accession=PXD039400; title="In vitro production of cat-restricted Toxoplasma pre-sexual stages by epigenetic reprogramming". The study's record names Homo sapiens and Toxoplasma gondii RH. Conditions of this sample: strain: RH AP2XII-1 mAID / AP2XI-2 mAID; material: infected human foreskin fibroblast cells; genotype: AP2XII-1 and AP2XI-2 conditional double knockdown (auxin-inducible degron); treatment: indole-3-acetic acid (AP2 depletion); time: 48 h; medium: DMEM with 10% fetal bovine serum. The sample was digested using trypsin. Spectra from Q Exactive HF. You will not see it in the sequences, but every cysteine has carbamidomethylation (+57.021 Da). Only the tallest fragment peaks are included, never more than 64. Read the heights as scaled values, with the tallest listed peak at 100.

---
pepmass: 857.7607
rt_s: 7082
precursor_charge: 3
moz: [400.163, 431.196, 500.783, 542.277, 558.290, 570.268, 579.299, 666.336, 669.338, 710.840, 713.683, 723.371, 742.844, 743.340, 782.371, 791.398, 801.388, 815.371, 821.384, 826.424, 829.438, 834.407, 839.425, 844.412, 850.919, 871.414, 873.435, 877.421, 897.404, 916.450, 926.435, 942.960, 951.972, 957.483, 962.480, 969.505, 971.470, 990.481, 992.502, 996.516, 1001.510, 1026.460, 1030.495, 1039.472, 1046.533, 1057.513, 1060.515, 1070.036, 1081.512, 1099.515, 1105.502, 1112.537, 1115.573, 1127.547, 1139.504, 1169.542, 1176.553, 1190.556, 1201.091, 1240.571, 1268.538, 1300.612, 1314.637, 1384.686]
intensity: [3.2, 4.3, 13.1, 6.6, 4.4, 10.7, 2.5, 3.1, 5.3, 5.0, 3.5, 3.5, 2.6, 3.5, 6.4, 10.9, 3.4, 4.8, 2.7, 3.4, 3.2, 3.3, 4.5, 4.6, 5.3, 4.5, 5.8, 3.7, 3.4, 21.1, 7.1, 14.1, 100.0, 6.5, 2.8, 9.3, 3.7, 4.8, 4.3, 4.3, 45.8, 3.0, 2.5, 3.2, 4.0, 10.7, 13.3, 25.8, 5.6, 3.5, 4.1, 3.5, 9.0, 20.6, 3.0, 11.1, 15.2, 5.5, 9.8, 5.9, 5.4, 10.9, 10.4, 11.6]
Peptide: AVFDHVASYHLTDDAREEVLQR - 90%
PTMs: none
Chemical formula: C112H171N33O37
Monoisotopic mass: 2570.2514 Da
Error: +3.5 ppm
Bonds covered: 10 of 21
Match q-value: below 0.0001
Organism: Toxoplasma gondii
Peak assignments:
400.163	FDH internal
500.783	y8^2
542.277	a5
558.290	y9^2
570.268	b5
666.336	y11^2
669.338	b6
791.398	y13^2
916.450	y15^2
942.960	y16-H2O^2
951.972	y16^2
962.480	a9
990.481	b9
992.502	y17-H2O^2
1001.510	y17^2
1070.036	y18^2
1115.573	y9
1127.547	b10
1190.556	b21-NH3^2
1201.091	y20^2
1314.637	y11-NH3